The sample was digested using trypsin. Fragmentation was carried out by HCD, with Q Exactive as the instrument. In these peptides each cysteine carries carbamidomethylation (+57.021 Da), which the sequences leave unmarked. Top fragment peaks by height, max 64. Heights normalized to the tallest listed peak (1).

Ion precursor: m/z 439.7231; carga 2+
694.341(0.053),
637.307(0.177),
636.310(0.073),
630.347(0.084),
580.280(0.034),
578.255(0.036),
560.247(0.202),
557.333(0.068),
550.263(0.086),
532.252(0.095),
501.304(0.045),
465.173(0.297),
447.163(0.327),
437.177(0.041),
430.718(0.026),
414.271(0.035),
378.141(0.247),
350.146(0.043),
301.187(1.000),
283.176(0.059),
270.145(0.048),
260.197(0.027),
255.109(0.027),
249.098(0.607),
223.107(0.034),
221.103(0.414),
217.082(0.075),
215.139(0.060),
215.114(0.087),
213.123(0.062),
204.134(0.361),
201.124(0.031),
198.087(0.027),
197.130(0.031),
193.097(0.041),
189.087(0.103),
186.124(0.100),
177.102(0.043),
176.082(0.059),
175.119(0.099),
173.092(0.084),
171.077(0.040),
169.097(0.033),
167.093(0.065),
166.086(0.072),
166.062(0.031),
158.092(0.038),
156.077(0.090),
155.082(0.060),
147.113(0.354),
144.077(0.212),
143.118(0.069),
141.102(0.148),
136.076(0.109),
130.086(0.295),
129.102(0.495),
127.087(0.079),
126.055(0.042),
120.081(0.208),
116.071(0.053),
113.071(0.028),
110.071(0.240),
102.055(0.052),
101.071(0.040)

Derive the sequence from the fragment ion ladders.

From precursor m/z 439.7231 and charge 2+, the neutral mass comes to 877.432 Da.

Here is the y series, read from the C-terminus and starting from water plus a proton (19.018):
y1 147.113: +128.095 = K
y2 204.134: +57.021 = G
y3 301.187: +97.053 = P
y4 414.271: +113.084 = L/I
y5 501.304: +87.033 = S
y6 630.347: +129.043 = E
Gap between the last y ion and the whole peptide (MH+): 248.09 = maybe M(+15.99) + T; order not shown

b ions read from the N-terminal end; the starting point is a proton (1.007):
b2 249.098: +248.091 = maybe M(+15.99) + T; order not shown
b3 378.141: +129.043 = E
b4 465.173: +87.032 = S
b5 578.255: +113.082 = L/I
Spacing between the final b ion and MH+ minus water: 282.17 = a gap (residues unknown)

These steps get as far as {248.091}ESLPGK, leaving the gaps open. L is written for L/I.

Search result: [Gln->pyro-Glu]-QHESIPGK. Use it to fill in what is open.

[Gln->pyro-Glu]-QH weighs 248.091, for the gap of 248.091.
Its calculated mass is 877.429 Da, and the precursor gives 877.432.

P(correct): 0.99
Identified fragments: 147.113 = y1; 204.134 = y2; 301.187 = y3; 414.271 = y4; 501.304 = y5; 630.347 = y6; 249.098 = b2; 378.141 = b3; 465.173 = b4; 578.255 = b5; 129.102 = y1-H2O; 130.086 = y1-NH3; 186.124 = y2-H2O; 283.176 = y3-H2O; 447.163 = b4-H2O; 560.247 = b5-H2O; 221.103 = a2; 350.146 = a3; 437.177 = a4; 550.263 = a5; 430.718 = prec-H2O^2+; 127.087 = int. PG-CO; 155.082 = int. PG; 189.087 = int. ES-CO; 201.124 = int. SI; 217.082 = int. ES; 101.071 = imm. Q; 102.055 = imm. E; 110.071 = imm. H